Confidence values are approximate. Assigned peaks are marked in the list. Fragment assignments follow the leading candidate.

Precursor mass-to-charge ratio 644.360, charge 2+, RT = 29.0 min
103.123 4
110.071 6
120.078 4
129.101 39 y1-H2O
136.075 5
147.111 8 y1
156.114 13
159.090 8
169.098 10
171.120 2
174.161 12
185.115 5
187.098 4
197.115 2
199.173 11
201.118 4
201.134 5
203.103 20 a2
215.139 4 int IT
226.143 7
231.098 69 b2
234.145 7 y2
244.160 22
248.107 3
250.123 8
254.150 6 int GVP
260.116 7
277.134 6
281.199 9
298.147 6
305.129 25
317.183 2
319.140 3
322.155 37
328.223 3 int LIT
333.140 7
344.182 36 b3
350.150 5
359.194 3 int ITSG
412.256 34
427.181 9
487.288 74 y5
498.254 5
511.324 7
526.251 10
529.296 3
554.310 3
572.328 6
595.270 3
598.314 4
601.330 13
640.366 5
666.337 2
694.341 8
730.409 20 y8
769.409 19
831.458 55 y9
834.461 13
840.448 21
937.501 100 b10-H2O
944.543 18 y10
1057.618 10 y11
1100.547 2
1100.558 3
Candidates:
* TELITSGVPGVSK (firm, 99%)
Monoisotopic mass: 1286.7082 Da
Intensity explained: 53%
Bond coverage: 7 of 12
Observed mass: 1286.705 Da
Order not shown by the fragments: T1-E2, S6-V8, P9-V11
Probable co-eluting peptide: WYPAEEVPAPK (2+), giving 350.150 [b2], 412.256 [y4], 511.324 [y5], 640.366 [y6], 769.409 [y7], 840.448 [y8], 1100.558 [y10]

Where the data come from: enzyme=trypsin.